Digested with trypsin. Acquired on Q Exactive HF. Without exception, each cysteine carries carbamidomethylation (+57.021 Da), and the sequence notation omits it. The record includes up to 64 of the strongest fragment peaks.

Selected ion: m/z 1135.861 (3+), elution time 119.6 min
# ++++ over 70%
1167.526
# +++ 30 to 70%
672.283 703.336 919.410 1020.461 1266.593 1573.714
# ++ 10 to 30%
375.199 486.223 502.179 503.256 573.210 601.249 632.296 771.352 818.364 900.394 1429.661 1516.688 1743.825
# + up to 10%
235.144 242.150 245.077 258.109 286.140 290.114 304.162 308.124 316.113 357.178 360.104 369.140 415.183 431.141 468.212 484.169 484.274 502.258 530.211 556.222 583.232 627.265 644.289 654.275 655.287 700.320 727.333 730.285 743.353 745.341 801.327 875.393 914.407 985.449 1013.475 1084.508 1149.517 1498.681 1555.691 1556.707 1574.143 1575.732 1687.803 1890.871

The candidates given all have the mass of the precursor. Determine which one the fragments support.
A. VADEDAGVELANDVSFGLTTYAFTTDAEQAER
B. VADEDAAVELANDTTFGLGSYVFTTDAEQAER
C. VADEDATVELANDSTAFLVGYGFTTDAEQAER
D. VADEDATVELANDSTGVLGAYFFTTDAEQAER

Select B (VADEDAAVELANDTTFGLGSYVFTTDAEQAER).

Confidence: near certain
Ions assigned: 242.150: int(AAV); 245.077: int(DE); 258.109: int(EQ); 286.140: b3+; 290.114: int(GSY-H2O); 304.162: y2+; 308.124: int(GSY); 316.113: int(ADE); 357.178: int(DAAV); 360.104: int(DED); 375.199: y3+; 415.183: b4+; 431.141: int(ADED); 503.256: y4+; 530.211: b5+; 583.232: b6-H2O+; 601.249: b6+; 632.296: y5+; 644.289: a7+; 654.275: b7-H2O+; 672.283: b7+; 703.336: y6+; 743.353: a8+; 771.352: b8+; 818.364: y7+; 900.394: b9+; 919.410: y8+; 1013.475: b10+; 1020.461: y9+; 1084.508: b11+; 1149.517: y10-H2O+; 1167.526: y10+; 1266.593: y11+; 1429.661: y12+; 1516.688: y13+; 1555.691: y14-H2O+; 1556.707: y14-H2O+ iso1; 1573.714: y14+; 1743.825: y16+; 1890.871: y17+